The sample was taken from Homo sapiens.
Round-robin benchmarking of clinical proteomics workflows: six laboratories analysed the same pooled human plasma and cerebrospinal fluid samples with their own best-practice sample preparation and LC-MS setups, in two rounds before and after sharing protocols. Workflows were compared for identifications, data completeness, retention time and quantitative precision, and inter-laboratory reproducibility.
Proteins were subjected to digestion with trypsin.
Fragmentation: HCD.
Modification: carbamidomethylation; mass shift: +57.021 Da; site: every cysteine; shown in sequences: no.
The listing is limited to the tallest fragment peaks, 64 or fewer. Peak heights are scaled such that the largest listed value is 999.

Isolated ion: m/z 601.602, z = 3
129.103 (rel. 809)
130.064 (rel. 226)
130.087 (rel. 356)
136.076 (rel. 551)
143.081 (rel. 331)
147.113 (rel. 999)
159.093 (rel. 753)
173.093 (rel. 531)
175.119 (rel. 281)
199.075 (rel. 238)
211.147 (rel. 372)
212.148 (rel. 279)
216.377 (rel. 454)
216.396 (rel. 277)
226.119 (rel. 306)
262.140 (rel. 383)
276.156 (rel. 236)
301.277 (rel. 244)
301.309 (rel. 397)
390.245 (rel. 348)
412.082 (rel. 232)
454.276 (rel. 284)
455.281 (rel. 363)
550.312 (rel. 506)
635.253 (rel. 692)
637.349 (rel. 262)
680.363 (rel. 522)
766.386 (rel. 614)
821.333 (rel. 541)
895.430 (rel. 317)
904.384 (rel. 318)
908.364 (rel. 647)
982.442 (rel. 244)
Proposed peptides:
* APRPQSEESWDEEDK (prob. 99%)
Chemical formula: C75H111N21O31; Bonds covered: 8 of 14; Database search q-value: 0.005; Source protein: Secretogranin-1 (CHGB, P05060); Location: 372-386; Taxon: Homo sapiens; Observed mass: 1801.784 Da
Fragment ions:
129.103 (rel. 809) = y1-H2O
130.064 (rel. 226) = ?
130.087 (rel. 356) = y1-NH3
136.076 (rel. 551) = ?
143.081 (rel. 331) = ?
147.113 (rel. 999) = y1
159.093 (rel. 753) = immonium W
173.093 (rel. 531) = ?
175.119 (rel. 281) = ?
199.075 (rel. 238) = ?
211.147 (rel. 372) = ?
212.148 (rel. 279) = ?
216.377 (rel. 454) = ?
216.396 (rel. 277) = ?
226.119 (rel. 306) = PQ internal
262.140 (rel. 383) = y2
276.156 (rel. 236) = ?
301.277 (rel. 244) = ?
301.309 (rel. 397) = ?
390.245 (rel. 348) = ?
412.082 (rel. 232) = ?
454.276 (rel. 284) = ?
455.281 (rel. 363) = ?
550.312 (rel. 506) = b5
635.253 (rel. 692) = y5
637.349 (rel. 262) = b6
680.363 (rel. 522) = ?
766.386 (rel. 614) = b7
821.333 (rel. 541) = y6
895.430 (rel. 317) = b8
904.384 (rel. 318) = ?
908.364 (rel. 647) = y7
982.442 (rel. 244) = ?